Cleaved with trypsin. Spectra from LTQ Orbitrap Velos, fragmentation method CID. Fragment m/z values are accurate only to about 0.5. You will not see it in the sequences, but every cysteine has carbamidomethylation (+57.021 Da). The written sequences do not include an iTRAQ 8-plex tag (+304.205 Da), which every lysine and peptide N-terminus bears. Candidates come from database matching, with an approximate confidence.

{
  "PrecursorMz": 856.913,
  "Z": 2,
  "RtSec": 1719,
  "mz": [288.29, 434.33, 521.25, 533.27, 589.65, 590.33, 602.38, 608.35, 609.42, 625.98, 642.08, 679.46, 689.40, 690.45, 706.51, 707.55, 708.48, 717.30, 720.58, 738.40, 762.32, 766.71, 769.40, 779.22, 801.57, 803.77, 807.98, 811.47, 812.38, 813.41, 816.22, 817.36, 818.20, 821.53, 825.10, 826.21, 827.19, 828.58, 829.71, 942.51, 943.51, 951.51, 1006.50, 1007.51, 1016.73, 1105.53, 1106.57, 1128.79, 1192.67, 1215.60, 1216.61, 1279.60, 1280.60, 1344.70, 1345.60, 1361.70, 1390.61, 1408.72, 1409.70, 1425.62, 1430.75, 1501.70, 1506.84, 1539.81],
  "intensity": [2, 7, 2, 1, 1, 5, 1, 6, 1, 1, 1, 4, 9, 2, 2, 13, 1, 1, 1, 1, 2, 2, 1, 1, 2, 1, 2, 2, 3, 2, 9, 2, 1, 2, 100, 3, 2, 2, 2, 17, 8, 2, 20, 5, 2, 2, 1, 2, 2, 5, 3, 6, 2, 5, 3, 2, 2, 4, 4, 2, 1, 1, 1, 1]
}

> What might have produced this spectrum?
ESSVPM[Oxidation]CQGELR (very high)

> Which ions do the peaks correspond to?
1006.50 is y8, 707.55 is b4, 689.40 is b4-H2O, 434.33 is b1, 608.35 is b3, 590.33 is b3-H2O, 1007.51 is y8 13C, 1409.70 is b10-NH3 13C, 1408.72 is b10-NH3, 679.46 is a4, 521.25 is b2, 288.29 is y2, 951.51 is b6, 708.48 is b4 13C, 602.38 is y5, 609.42 is b3 13C

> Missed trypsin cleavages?
Zero missed sites.

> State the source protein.
Prolyl 3-hydroxylase OGFOD1 (Ogfod1, A0ABK0M6J4, Rattus norvegicus), residues 432 to 443.

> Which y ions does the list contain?
y2, y5 and y8.